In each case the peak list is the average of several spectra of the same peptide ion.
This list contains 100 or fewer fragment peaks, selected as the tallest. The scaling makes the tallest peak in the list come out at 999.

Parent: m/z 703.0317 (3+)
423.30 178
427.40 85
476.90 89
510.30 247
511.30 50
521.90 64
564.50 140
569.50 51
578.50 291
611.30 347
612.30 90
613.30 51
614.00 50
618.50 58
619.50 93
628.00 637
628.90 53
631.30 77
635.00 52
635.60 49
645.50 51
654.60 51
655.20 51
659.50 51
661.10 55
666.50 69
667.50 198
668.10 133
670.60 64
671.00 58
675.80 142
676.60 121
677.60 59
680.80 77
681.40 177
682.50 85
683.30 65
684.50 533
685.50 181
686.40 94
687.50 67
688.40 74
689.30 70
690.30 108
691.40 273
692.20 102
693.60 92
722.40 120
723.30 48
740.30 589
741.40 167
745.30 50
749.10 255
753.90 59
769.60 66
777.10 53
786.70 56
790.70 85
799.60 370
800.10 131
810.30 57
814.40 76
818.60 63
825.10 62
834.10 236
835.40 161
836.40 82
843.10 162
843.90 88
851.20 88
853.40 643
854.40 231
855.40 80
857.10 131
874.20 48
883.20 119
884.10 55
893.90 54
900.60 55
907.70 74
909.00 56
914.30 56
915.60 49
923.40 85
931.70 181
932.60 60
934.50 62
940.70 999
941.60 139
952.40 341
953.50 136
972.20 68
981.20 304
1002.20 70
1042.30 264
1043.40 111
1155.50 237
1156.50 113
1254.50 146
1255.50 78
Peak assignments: 423.30 y3, 427.40 y7^2, 476.90 y8^2, 510.30 y4, 511.30 y4 13C, 521.90 b9^2, 578.50 b10^2, 611.30 y5, 612.30 y5 13C, 628.00 b11^2, 684.50 b12^2, 722.40 y6-H2O, 740.30 y6, 741.40 y6 13C, 749.10 b13^2, 753.90 y13^2, 799.60 b14^2, 818.60 y14^2, 834.10 b15-H2O^2, 835.40 y7-H2O, 836.40 y7-H2O 13C, 843.10 b15^2, 853.40 y7, 854.40 y7 13C, 883.20 y15^2, 914.30 b8, 934.50 y8-H2O, 940.70 y16^2, 952.40 y8, 953.50 y8 13C, 981.20 b17^2, 1042.30 b9, 1043.40 b9 13C, 1155.50 b10, 1156.50 b10 13C, 1254.50 b11, 1255.50 b11 13C
Peptide call: NLDEEVVDKIVLETSFEK, 0.99
Modifications: none; Molecular formula: C93H151N21O34; Explained intensity: 62%; Bond coverage: 13 of 17; Stretches of unproven order: N1-L2, V6-D8, F16-E17

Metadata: Taxon: Rattus norvegicus. Fragmentation = CID. Low-resolution MS/MS; allow 0.5 m/z on fragment masses.